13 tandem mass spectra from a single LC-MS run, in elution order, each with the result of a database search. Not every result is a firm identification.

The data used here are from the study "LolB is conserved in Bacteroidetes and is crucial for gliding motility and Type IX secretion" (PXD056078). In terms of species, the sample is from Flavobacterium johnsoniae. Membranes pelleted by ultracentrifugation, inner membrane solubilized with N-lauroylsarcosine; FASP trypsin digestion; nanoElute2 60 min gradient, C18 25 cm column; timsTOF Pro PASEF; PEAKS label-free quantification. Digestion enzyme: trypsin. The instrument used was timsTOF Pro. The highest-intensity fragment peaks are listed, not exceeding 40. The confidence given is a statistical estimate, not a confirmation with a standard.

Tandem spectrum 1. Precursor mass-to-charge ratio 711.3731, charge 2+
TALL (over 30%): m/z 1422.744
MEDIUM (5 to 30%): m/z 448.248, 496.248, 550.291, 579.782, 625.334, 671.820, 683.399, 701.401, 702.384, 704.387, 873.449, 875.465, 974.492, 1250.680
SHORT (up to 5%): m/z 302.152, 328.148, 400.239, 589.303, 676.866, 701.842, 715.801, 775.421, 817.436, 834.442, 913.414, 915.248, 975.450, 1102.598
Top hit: ATFKTGDKETPAR
Confidence: high, 90%
Also possible: none close
Molecular formula: C61H100N18O21; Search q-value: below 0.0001
Peak identities:
ion	m/z
b_3-H2O	302.15
b_4	448.25
b_11-H2O^2	579.78
b_6-NH3	589.30
y_11^2	625.33
y_6-H2O	683.40
y_6	701.40
precursor-H2O^2	702.38
y_8	873.45
y_9	974.49
y_10	1102.60

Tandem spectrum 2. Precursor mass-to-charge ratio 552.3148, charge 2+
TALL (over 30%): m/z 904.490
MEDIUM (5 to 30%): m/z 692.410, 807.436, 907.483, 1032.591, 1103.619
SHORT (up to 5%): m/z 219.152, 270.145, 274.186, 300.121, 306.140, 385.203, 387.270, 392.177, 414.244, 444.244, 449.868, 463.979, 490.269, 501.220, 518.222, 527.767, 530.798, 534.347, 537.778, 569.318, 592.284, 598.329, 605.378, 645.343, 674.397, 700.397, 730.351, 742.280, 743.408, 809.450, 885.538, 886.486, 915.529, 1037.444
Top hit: AKPDSAFIVR
Confidence: very high, 99%
Also possible: none close
Molecular formula: C50H82N14O14; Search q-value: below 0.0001; Protein's organism: Flavobacterium johnsoniae
Peak identities:
ion	m/z
y_2	274.19
int PDS	300.12
y_3	387.27
int PDSAF	518.22
y_4	534.35
y_5	605.38
y_6-H2O	674.40
y_6	692.41
y_7	807.44
y_8-H2O	886.49
y_8	904.49
y_9	1032.59
precursor	1103.62

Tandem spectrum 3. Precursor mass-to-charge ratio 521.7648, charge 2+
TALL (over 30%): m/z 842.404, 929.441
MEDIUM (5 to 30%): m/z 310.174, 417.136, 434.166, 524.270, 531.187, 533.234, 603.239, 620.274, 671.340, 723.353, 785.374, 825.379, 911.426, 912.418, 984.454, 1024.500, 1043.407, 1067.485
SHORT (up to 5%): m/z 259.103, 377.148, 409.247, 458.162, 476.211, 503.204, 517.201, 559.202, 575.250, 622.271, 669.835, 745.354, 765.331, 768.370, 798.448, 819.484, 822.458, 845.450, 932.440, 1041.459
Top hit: LSGNFDVYK
Confidence: very high, 99%
Also possible: none close
Molecular formula: C48H71N11O15; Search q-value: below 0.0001; Protein's organism: Flavobacterium johnsoniae
Peak identities:
ion	m/z
int SGN	259.10
y_2	310.17
int NFD	377.15
y_3	409.25
int GNFD	434.17
int NFDV	476.21
y_4	524.27
y_5	671.34
y_6-NH3	768.37
y_6	785.37
y_7-NH3	825.38
y_7	842.40
y_8-H2O	911.43
y_8-NH3	912.42
y_8	929.44

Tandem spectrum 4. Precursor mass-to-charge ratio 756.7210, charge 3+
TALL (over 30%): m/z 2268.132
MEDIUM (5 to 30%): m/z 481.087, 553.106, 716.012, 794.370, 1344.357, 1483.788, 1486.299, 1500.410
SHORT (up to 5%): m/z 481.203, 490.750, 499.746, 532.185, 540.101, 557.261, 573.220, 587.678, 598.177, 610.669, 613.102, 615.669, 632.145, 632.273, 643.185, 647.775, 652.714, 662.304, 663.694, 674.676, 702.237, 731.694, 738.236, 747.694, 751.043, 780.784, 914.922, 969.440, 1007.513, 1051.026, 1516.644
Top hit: LLNVKDNTTGVDHTWNGVER
Confidence: low, 60%
Also possible: none close
Peak identities:
ion	m/z
y_8^2	499.75
y_9^2	557.26
precursor-NH3^3	751.04
y_16^2	914.92
precursor	2268.13

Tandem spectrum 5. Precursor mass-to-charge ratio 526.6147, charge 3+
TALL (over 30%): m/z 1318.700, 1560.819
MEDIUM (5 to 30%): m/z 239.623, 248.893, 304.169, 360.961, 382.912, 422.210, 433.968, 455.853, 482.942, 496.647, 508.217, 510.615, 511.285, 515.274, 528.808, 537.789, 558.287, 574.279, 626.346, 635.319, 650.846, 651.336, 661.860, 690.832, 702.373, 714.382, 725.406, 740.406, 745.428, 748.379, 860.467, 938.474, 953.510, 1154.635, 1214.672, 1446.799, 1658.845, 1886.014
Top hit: MKFDLLQKDPQSK
Confidence: very high, 99%
Also possible: none close
Molecular formula: C70H116N18O21S; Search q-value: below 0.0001; Protein's organism: Flavobacterium johnsoniae
Peak identities:
ion	m/z
y_9^2	528.81
y_5	574.28
b_5	635.32
y_11-H2O^2	650.85
y_11-NH3^2	651.34
y_6	702.37
y_11	1318.70
y_12	1446.80

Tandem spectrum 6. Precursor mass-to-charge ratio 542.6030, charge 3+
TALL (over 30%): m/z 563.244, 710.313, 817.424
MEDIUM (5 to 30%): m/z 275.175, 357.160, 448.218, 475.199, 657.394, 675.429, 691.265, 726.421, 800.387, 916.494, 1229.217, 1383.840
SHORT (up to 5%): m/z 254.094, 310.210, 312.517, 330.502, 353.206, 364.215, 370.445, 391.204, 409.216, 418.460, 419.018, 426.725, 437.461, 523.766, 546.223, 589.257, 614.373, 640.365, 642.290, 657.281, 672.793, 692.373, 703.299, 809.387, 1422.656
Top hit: KITISNC(cam)VFDGTDR
Confidence: high, 90%
Also possible: none close
Molecular formula: C68H112N20O24S; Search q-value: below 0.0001; Protein's organism: Flavobacterium johnsoniae
Peak identities:
ion	m/z
b_7^2	409.22
y_4	448.22
int ISNC(cam)	475.20
b_9-NH3^2	523.77
y_5-NH3	546.22
y_5	563.24
b_6-NH3	640.37
y_11^2	642.29
b_6	657.39
y_6	710.31
y_7	809.39
b_7	817.42
b_8	916.49

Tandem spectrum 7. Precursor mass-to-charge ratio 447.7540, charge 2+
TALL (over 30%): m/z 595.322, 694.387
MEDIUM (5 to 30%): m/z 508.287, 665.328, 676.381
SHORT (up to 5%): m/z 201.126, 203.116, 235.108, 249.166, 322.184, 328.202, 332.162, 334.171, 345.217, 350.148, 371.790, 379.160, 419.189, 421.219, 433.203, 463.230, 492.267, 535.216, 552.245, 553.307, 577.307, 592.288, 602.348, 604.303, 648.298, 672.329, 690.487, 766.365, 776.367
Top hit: SLVSYLGR
Confidence: high, 90%
Also possible: none close
Molecular formula: C40H67N11O12; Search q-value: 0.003
Peak identities:
ion	m/z
b_2	201.13
y_3-NH3	328.20
y_4	508.29
y_5-H2O	577.31
y_5	595.32
y_6-H2O	676.38
y_6	694.39

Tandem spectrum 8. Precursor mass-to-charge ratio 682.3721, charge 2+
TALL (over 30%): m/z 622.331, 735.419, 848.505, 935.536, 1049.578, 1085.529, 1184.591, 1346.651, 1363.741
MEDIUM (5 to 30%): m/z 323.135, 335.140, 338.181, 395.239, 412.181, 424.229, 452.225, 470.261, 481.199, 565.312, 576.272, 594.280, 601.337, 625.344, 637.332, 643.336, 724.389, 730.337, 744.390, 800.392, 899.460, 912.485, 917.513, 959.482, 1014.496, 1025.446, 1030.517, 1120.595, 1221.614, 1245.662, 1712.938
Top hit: VGSANSLLGLNYR
Confidence: very high, 99%
Also possible: none close
Molecular formula: C59H98N18O19; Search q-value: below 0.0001
Peak identities:
ion	m/z
y_2	338.18
b_5-NH3	412.18
y_3	452.23
y_4	565.31
y_5	622.33
b_8-H2O	724.39
y_6	735.42
y_7	848.51
y_8-H2O	917.51
y_8	935.54
y_9	1049.58
y_10	1120.60
precursor	1363.74

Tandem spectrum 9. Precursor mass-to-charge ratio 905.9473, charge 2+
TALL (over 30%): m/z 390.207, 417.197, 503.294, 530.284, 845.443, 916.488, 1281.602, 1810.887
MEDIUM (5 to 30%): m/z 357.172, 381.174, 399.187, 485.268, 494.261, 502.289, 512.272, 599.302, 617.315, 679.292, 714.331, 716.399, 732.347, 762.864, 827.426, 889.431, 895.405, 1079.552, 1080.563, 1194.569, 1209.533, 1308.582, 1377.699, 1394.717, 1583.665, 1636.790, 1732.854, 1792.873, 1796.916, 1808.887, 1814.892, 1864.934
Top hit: SSLELSDYAENVISQR
Confidence: very high, 99%
Also possible: none close
Molecular formula: C76H123N21O30; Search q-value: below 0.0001
Peak identities:
ion	m/z
y_3	390.21
b_4-H2O	399.19
b_4	417.20
a_5	502.29
y_4	503.29
b_5-H2O	512.27
b_5	530.28
b_6-H2O	599.30
b_6	617.32
b_7-H2O	714.33
y_6	716.40
b_7	732.35
y_7-H2O	827.43
y_7	845.44
b_8	895.41
y_8	916.49
y_9	1079.55
y_9 13C	1080.56
y_10	1194.57
b_11	1209.53
y_11	1281.60
b_12	1308.58
y_12	1394.72
b_15	1636.79
precursor	1810.89

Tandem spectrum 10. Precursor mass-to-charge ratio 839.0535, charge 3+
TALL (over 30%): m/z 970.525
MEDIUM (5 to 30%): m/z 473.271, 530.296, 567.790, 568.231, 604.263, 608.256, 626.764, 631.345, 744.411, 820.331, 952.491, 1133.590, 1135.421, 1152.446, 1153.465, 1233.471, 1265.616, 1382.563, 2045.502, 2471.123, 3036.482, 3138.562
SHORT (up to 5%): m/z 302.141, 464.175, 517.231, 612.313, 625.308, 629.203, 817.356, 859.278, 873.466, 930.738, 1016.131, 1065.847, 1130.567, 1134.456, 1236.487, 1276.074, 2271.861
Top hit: MSLNQMDMNSVMYPEITGPQTK
Confidence: high, 90%
Also possible: none close
Molecular formula: C105H171N27O36S4; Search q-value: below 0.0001; Protein's organism: Flavobacterium johnsoniae
Peak identities:
ion	m/z
y_4	473.27
y_5	530.30
y_6	631.35
y_7	744.41
b_7	820.33
y_8	873.47
y_9-H2O	952.49
y_9	970.53
y_10	1133.59
b_10-H2O	1134.46
b_10-NH3	1135.42
b_10	1152.45
b_12	1382.56

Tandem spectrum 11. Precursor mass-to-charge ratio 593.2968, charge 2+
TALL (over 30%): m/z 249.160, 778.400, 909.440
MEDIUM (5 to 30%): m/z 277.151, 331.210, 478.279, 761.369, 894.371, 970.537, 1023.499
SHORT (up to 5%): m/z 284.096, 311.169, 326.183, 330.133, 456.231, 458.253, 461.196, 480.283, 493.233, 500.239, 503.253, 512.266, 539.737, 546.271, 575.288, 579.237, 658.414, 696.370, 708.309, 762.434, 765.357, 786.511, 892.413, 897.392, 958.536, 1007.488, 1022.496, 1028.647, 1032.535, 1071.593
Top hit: YLMWNFVGR
Confidence: very high, 99%
Also possible: none close
Molecular formula: C57H80N14O12S; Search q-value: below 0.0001
Peak identities:
ion	m/z
a_2	249.16
b_2	277.15
y_3	331.21
y_4	478.28
y_8-NH3^2	503.25
y_5-NH3	575.29
int MWNF	579.24
b_5	708.31
y_6-NH3	761.37
y_6	778.40
y_7-NH3	892.41
y_7	909.44

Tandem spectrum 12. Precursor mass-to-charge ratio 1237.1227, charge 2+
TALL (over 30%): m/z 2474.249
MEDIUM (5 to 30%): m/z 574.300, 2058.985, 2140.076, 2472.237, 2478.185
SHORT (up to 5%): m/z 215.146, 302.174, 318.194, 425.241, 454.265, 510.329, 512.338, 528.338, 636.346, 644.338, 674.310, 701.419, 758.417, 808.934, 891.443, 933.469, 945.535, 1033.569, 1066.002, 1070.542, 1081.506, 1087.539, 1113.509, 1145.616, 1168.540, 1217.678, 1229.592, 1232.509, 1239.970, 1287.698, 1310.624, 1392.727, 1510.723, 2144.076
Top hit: TISIIGSGFSSLAASC(cam)YLAQQGNK
Confidence: high, 90%
Also possible: none close
Molecular formula: C107H173N29O36S; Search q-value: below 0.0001; Protein's organism: Flavobacterium johnsoniae
Peak identities:
ion	m/z
b_3	302.17
b_5-H2O	510.33
b_5	528.34
y_5	574.30
y_7	758.42
y_9	1081.51
b_12-H2O	1145.62
y_10	1168.54
b_14-H2O	1287.70
y_12	1310.62
b_15	1392.73
y_14	1510.72
y_20	2058.99

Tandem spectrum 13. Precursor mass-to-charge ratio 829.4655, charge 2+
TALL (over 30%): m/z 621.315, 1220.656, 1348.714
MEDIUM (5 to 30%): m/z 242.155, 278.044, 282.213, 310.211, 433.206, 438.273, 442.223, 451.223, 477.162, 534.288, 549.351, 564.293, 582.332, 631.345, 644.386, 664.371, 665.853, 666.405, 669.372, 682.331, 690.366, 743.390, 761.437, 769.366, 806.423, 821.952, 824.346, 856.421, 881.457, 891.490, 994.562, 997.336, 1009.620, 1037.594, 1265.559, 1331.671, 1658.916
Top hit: ANGLDLSPILYKPEK
Confidence: low, 60%
Also possible: none close
Peak identities:
ion	m/z
y_5	664.37
b_9	881.46
b_10	994.56